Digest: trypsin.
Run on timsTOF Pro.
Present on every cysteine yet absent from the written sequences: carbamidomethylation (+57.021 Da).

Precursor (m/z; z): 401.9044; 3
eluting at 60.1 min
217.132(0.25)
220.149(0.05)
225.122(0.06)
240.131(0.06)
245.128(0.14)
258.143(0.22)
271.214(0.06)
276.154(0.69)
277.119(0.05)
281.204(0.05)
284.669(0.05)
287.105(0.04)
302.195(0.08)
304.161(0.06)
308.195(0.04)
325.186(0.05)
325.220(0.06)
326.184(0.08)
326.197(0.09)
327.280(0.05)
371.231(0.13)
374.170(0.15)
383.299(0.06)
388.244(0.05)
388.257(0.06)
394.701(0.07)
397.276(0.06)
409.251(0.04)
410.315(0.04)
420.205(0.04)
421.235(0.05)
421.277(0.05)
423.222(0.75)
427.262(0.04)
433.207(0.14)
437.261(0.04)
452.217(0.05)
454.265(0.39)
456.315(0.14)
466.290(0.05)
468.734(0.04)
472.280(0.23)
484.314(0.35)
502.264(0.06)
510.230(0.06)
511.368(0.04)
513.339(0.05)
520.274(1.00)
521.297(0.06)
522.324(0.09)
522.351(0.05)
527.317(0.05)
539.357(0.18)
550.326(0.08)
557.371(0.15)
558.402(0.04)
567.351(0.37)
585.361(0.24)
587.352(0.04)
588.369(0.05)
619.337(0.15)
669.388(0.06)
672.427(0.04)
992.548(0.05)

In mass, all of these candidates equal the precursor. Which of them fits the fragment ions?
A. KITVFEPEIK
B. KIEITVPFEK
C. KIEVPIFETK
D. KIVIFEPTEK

The answer is B.

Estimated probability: 0.99
Explained peaks:
m/z 276.154: y2
m/z 423.222: y3
m/z 520.274: y4
m/z 619.337: y5
m/z 371.231: b3
m/z 484.314: b4
m/z 585.361: b5
m/z 258.143: y2-H2O
m/z 502.264: y4-H2O
m/z 567.351: b5-H2O
m/z 284.669: b5-NH3++
m/z 456.315: a4
m/z 217.132: int(PF-CO)
m/z 245.128: int(PF)
m/z 277.119: int(FE)
m/z 374.170: int(PFE)